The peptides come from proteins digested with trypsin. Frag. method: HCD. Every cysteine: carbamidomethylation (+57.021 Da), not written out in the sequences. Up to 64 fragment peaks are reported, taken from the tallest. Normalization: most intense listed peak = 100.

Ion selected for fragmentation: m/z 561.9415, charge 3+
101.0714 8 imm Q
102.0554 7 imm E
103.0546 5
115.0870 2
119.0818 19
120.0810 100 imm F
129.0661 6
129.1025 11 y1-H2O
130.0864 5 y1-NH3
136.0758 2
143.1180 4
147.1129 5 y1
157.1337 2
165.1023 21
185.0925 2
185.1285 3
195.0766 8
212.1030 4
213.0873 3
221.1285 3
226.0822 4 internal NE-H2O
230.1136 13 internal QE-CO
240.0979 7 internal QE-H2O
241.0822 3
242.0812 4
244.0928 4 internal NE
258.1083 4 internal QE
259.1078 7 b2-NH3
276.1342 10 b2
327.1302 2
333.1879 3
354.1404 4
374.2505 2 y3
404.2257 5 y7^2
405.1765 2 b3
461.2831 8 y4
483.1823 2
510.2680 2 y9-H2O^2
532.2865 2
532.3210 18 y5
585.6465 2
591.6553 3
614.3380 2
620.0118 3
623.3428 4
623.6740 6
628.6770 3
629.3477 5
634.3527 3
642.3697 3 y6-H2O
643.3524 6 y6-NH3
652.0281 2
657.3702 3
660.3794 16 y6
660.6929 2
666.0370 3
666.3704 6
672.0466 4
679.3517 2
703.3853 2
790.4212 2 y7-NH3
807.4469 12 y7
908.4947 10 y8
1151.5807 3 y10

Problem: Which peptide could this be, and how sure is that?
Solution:
1. FQEQNETFQASRAK (confidence 0.99)

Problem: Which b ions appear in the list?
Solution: b2 and b3.

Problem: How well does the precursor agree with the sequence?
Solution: From the calculated m/z, 561.9410, an error of +0.8 ppm follows.